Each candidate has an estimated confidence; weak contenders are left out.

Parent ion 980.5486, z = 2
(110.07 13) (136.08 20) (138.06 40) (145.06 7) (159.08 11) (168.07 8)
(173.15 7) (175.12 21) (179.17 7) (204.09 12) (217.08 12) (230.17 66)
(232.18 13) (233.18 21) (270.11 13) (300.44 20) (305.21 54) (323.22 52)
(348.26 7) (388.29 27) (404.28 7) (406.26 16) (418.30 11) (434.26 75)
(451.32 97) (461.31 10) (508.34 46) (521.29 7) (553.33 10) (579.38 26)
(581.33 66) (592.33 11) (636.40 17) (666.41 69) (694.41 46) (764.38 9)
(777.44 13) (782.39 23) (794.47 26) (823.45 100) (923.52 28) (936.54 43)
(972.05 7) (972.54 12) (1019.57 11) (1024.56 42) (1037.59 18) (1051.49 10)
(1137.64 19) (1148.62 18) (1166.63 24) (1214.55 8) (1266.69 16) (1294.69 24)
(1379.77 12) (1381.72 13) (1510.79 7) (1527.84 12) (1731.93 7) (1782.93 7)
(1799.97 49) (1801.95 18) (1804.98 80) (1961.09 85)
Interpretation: [TMTpro]-EFLELTEQSQK[TMTpro] [almost certain]
Chemical formula: C75[13C]14H144N16[15N]4O28; Monoisotopic mass: 1959.0810 Da; Precursor mass error: +0.8 ppm; Share of listed intensity explained: 51%; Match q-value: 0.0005; Measured neutral mass: 1959.083 Da; Stretches of unproven order: none
Annotation:
* 823.45 = b4
* 451.32 = y1
* 434.26 = b1
* 666.41 = y3
* 581.33 = b2
* 305.21 = whole tag
* 694.41 = b3
* 936.54 = b5
* 1024.56 = y6
* 923.52 = y5
* 794.47 = y4
* 579.38 = y2
* 1294.69 = b8
* 1166.63 = b7
* 1137.64 = y7
* 1037.59 = b6
* 1148.62 = b7-H2O
* 406.26 = a1
* 1266.69 = y8
* 777.44 = y4-NH3
* 1381.72 = b9
* 1379.77 = y9
* 1019.57 = b6-H2O
* 553.33 = a2

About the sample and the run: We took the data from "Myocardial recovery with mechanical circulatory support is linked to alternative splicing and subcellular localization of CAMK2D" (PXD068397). Derived from Homo sapiens. The sample was digested using trypsin. Mass spectrometer: Q Exactive HF-X. The peak lists were processed by MaxQuant, which moves fragments of known charge to their 1+ m/z.